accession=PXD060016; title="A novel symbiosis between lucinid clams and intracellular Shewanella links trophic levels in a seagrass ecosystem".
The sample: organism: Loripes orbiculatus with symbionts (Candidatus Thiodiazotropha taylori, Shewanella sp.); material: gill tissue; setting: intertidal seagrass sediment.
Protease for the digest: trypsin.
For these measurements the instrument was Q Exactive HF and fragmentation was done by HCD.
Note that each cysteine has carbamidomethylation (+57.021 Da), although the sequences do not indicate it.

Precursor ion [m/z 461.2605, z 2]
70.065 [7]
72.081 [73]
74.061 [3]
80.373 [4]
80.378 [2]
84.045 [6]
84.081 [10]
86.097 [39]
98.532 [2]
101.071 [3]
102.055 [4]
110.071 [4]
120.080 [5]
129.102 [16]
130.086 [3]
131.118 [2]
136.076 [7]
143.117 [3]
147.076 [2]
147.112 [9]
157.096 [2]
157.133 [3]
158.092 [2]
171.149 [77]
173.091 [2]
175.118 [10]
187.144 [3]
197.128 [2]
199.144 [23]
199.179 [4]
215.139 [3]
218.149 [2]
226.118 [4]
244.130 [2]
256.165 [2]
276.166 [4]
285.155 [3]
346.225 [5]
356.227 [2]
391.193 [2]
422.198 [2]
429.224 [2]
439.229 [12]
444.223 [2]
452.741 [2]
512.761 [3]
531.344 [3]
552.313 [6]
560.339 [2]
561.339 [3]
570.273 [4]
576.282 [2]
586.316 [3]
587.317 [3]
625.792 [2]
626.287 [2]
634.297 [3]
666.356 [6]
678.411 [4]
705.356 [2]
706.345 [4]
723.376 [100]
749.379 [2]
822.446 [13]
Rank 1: VVGNIYTR - near certain, 99%
Mods: none
Elemental formula: C41H68N12O12
Calculated mass: 920.5080 Da
Precursor error: -1.6 ppm
Share of listed intensity explained: 74%
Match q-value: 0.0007
Measured neutral mass: 920.506 Da
Annotation: imm(V) 72.081, imm(T) 74.061, imm(L/I) 86.097, int. VG-CO 129.102, imm(Y) 136.076, int. VG 157.096, y1-NH3 158.092, a2 171.149, y1 175.118, b2 199.144, b3 256.165, y2 276.166, int. GNI 285.155, y3-NH3 422.198, y3 439.229, y4 552.313, y5 666.356, y6-NH3 706.345, y6 723.376, y7 822.446